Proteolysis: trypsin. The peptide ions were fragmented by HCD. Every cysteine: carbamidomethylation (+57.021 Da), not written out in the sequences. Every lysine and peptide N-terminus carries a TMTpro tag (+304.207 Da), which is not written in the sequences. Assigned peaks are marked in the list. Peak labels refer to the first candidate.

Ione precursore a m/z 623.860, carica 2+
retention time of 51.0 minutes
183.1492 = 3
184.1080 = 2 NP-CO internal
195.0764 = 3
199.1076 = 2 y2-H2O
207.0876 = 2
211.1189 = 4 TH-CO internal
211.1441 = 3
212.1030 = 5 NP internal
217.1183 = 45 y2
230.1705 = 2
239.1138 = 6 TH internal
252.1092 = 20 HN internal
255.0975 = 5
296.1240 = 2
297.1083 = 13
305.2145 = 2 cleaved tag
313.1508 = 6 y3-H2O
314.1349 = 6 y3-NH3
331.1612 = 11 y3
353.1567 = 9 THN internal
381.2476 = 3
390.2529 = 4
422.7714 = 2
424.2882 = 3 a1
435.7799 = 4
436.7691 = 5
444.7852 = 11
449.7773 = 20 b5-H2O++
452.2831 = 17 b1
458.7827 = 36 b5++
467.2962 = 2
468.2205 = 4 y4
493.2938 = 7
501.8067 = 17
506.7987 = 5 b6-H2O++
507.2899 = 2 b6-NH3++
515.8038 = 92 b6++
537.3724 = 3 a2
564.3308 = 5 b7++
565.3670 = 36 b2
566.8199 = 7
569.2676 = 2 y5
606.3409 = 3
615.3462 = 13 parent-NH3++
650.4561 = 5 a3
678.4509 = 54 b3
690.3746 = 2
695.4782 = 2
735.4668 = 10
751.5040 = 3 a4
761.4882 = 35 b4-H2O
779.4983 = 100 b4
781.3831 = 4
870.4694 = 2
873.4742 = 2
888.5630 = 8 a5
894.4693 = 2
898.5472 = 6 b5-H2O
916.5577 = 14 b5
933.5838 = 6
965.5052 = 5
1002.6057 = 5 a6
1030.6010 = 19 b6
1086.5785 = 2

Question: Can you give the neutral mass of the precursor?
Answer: Subtract 1.00728 from the m/z and multiply the result by 2: 1245.705 Da.

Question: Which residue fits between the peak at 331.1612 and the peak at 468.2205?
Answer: Gap 137.0593: histidine (H), residue mass 137.0589.

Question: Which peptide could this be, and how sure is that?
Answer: FLITHNPT (confidence 0.99)